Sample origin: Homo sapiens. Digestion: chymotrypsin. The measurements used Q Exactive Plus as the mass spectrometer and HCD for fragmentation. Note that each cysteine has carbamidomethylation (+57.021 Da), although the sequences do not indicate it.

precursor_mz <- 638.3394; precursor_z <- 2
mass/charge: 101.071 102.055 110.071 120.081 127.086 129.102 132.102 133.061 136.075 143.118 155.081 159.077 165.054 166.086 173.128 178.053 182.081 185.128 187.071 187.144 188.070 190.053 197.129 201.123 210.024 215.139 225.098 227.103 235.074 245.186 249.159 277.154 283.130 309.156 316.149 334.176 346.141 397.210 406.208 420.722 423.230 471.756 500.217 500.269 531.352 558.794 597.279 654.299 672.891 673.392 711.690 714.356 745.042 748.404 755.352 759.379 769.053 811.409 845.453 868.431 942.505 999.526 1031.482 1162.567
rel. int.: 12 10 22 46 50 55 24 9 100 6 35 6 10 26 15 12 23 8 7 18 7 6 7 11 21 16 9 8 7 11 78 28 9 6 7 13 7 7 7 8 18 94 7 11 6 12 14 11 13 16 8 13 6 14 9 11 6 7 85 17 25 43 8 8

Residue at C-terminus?
Leucine or isoleucine, symbol L/I.

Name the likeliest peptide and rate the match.
LYGPPGCGKTLL
Confidence in the match: 0.98
Other possibilities: none close

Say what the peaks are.
132.102	y1
245.186	y2
531.352	y5
748.404	y7
845.453	y8
423.230	y8++
942.505	y9
471.756	y9++
999.526	y10
500.269	y10++
277.154	b2
334.176	b3
249.159	a2
127.086	internal GP-CO
155.081	internal GP
187.144	internal TL-CO
197.129	internal TL-H2O
215.139	internal TL
309.156	internal GPPG
597.279	internal PPGCGK
136.075	imm Y

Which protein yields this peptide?
Vesicle-fusing ATPase (NSF, P46459), residues 258 to 269; the same sequence is also encoded elsewhere (other genes: 1).

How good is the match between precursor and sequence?
Calculated m/z 638.3419 implies an error of -4.0 ppm.